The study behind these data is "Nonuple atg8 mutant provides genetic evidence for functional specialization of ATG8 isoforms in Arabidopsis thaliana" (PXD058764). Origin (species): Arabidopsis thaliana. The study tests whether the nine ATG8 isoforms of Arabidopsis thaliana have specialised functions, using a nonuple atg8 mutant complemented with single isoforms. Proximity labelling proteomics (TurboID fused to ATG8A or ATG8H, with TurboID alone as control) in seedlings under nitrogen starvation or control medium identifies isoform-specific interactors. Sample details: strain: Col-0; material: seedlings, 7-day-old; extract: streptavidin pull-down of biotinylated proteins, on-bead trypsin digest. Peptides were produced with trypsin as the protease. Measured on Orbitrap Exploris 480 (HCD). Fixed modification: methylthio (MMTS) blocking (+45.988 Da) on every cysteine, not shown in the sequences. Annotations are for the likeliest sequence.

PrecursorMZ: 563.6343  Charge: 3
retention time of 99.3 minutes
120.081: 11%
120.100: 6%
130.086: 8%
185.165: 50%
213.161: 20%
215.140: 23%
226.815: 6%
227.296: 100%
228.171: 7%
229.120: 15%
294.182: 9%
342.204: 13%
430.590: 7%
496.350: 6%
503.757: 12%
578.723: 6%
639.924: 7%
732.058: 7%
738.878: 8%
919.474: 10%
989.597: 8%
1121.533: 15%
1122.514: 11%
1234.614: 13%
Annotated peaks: a(2) (185.165), b(2) (213.161), int. VE (229.120), y(9) (1121.533), b(3) (342.204), y(10) (1234.614), y(8)++ (503.757), Imm-F (120.081), y(7) (919.474), y(2) (294.182), y(1)-NH3 (130.086), y(12)++ (738.878)
Peptide: LVELLDSPLHN[+0.9840]YFK
Posterior probability: 90%
Mods: deamidation on N11; Precursor mass error: -0.6 ppm; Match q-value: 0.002; Neutral mass: 1687.881 Da